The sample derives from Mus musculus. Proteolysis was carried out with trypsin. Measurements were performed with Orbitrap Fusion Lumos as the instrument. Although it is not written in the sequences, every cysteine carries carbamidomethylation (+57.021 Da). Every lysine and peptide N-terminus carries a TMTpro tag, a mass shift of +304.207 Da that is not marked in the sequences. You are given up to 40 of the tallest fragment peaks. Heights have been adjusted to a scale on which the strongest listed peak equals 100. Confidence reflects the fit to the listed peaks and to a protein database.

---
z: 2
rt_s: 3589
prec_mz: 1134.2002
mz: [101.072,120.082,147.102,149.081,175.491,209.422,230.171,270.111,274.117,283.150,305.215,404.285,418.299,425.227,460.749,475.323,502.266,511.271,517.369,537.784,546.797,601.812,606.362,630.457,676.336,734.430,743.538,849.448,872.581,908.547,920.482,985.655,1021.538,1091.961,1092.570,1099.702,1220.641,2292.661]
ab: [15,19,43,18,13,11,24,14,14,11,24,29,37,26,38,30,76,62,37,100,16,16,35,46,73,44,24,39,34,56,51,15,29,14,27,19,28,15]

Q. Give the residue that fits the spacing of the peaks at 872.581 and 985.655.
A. The step is 113.074; leucine or isoleucine (L/I) has residue mass 113.084 and matches it.

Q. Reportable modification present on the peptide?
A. No.

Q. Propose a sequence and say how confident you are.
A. LVLLELNFLPTTGTK [99%]

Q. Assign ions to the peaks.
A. 908.547: y6, 418.299: b1, 517.369: b2, 630.457: b3, 743.538: b4, 872.581: b5, 985.655: b6, 1099.702: b7, 120.082: imm F, 305.215: tag ion

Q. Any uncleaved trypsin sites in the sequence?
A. None.

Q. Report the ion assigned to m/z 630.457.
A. The m/z 630.457 peak is b3, meaning the first 3 residues (LVL), charge 1+.